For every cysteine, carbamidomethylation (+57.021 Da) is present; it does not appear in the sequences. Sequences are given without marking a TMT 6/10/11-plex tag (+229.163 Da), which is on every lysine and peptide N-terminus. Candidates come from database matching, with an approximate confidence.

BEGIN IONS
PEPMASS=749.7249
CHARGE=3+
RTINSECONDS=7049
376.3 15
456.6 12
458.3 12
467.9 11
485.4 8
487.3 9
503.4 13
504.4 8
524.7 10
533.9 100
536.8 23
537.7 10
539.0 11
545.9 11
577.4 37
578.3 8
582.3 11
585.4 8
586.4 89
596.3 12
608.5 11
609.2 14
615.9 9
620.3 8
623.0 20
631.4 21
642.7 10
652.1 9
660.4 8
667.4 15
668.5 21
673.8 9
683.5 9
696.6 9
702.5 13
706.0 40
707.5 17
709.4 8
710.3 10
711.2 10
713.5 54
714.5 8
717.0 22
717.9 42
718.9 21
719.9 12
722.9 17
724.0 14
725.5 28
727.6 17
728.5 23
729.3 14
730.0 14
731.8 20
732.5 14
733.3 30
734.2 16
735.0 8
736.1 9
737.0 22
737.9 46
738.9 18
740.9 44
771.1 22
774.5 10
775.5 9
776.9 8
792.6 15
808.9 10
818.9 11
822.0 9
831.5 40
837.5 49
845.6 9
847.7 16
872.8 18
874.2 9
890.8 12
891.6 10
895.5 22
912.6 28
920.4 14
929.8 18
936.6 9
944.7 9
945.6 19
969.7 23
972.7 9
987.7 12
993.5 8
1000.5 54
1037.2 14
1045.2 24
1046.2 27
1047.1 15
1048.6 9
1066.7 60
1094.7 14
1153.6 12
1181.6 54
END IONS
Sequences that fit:
- PQMPPGPCSPGPLAQLQSR: 99%
Elemental formula: C94[13C]4H160N27[15N]O28S2 | Calculated monoisotopic mass: 2246.1503 Da | Share of listed intensity explained: 36% | Backbone bonds with an ion: 13 of 18 | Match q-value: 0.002 | Source protein: Coiled-coil and C2 domain-containing protein 1A (CC2D1A, Q6P1N0) | Position in protein: 245-263 | Measured neutral mass: 2246.153 Da | Residues whose order the peaks leave open: P1-M3, P5-G6, P7-C8, P10-G11
Fragment annotation: 533.9 = y10++; 586.4 = b3; 1066.7 = y10; 1181.6 = b9; 837.5 = b6; 831.5 = y16++; 706.0 = y13++; 577.4 = y11++; 912.6 = y8; 717.0 = b12++; 668.5 = b11++; 631.4 = y5; 929.8 = b16++; 1094.7 = b8; 1037.2 = b18++; 503.4 = y4; 702.5 = y6; 1153.6 = y11; 808.9 = b14++; 683.5 = b4; 993.5 = b17++; 485.4 = y9++ or y4-H2O

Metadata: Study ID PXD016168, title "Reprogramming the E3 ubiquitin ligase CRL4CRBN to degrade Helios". The biological source of the sample is Homo sapiens. Experimental condition: run type: fraction series; strain: Jurkat; material: cells; health: T-cell acute lymphoblastic leukemia cell line; time: 4 hours; tmt channels: vehicle (DMSO) x3, ALV1 1 µM, ALV2 1 µM; fraction: 10. Enzymatic digestion was performed using trypsin. For these measurements the instrument was Orbitrap Fusion Lumos and fragmentation was done by CID. The fragment scans are low resolution (about ±0.5 m/z).